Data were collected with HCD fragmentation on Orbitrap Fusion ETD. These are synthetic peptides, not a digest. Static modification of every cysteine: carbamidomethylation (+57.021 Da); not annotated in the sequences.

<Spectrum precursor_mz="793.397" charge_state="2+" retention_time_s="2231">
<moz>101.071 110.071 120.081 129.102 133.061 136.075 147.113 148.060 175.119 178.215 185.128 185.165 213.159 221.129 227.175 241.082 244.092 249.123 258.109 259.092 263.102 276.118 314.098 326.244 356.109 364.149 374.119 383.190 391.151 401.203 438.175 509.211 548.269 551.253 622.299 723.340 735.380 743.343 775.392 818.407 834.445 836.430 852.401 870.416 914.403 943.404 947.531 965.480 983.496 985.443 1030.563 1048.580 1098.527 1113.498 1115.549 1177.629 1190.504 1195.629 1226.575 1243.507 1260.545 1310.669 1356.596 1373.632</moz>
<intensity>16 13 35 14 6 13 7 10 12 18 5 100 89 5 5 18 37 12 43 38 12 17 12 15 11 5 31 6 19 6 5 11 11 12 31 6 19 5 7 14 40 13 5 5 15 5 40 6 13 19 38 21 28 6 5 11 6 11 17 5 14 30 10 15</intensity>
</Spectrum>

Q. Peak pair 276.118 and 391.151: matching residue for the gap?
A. A gap of 115.033 fits aspartate (D), residue mass 115.027.

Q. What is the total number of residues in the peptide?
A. The peptide is 14 residues long.

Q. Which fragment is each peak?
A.
y1 +E: 148.060
y2 +Q: 276.118
y3 +D: 391.151
y11: 1260.545
y12 +I: 1373.632
b2 +IV: 213.159
b3 +I: 326.244
b8: 834.445
b9 +L: 947.531
b10 +T: 1048.580
b12 +FD: 1310.669
y2-H2O: 258.109
y2-NH3: 259.092
y3-NH3: 374.119
y11-NH3: 1243.507
y12-NH3: 1356.596
b10-H2O: 1030.563
b11-H2O: 1177.629
a2: 185.165
int IA: 185.128
int TF-CO: 221.129
int DQ: 244.092
int TF: 249.123
int FD: 263.102
int TFD: 364.149
int GNHE: 438.175
Imm-Q: 101.071
Imm-H: 110.071
Imm-F: 120.081

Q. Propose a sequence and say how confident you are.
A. {"IVIAGNHELTFDQE": "99%"}

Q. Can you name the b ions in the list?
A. b2, b3, b8, b9, b10 and b12.

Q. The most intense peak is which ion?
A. m/z 185.165 is identified as a2, representing the first 2 residues (IV), charge 1+, minus CO.